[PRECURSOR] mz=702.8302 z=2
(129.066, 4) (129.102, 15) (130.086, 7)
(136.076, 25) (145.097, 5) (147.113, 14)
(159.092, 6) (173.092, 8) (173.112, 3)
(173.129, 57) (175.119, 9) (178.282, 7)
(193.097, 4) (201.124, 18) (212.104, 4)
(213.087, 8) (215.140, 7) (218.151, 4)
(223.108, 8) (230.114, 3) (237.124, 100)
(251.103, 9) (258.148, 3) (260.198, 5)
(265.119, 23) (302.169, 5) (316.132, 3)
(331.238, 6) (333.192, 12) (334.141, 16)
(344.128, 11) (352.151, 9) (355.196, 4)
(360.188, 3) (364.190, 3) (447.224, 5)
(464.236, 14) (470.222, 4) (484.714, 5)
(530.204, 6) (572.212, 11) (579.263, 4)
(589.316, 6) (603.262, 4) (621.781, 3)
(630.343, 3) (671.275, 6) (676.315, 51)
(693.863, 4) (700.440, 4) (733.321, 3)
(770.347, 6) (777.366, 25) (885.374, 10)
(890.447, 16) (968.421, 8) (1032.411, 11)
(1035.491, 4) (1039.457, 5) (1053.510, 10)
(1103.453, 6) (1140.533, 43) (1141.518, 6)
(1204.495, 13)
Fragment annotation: 147.11: y(1)+, 333.19: y(2)+, 464.24: y(3)+, 579.26: y(4)+, 676.32: y(5)+, 777.37: y(6)+, 890.45: y(7)+, 1053.51: y(8)+, 1140.53: y(9)+, 265.12: b(2)+, 352.15: b(3)+, 129.10: y(1)-H2O+, 130.09: y(1)-NH3+, 1035.49: y(8)-H2O+, 334.14: b(3)-H2O+, 237.12: a(2)+, 213.09: int PD, 215.14: int LT, 223.11: int YS-CO, 251.10: int YS, 344.13: int PDM, 364.19: int SYL, 136.08: imm. Y, 159.09: imm. W
Likeliest peptide: TYSYLTPDMWK
Confidence: 0.99
Could also be: none close
Modified residues: none; Chemical formula: C66H93N13O19S; Calculated monoisotopic mass: 1403.6431 Da; Explained intensity: 61%; Backbone bonds with an ion: 9 of 10; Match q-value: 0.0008; Neutral mass: 1403.646 Da

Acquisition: Conditions of this sample: organism: Pseudodiploria strigosa; material: coral nubbin (tissue with skeleton). The proteins had been digested by trypsin. The mass spectrometer used for acquisition was Orbitrap Fusion Lumos.